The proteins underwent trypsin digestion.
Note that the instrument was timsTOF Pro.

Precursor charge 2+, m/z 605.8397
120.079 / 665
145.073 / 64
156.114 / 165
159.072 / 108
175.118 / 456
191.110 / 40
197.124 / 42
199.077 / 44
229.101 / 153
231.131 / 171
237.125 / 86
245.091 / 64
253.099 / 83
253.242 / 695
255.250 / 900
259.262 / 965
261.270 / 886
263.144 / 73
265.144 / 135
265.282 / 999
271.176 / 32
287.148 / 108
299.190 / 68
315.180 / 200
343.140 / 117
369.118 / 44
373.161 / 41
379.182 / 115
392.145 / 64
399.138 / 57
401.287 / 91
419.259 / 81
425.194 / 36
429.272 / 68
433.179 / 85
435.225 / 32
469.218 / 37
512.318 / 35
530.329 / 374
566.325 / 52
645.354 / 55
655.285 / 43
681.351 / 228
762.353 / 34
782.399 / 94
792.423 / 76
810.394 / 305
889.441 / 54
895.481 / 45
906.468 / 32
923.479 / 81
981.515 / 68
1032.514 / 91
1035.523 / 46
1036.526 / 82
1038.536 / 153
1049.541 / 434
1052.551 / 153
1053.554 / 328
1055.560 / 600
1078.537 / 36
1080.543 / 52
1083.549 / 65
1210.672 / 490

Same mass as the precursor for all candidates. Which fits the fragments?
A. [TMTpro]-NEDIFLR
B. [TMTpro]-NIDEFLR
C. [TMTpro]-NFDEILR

C fits best.

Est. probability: 0.99
Assigned peaks: 175.118 [y1], 401.287 [y3], 530.329 [y4], 645.354 [y5], 792.423 [y6], 419.259 [b1], 566.325 [b2], 681.351 [b3], 810.394 [b4], 923.479 [b5], 271.176 [y2-NH3], 512.318 [y4-H2O], 782.399 [a4], 895.481 [a5], 1210.672 [prec], 392.145 [FDE internal], 120.079 [immonium F]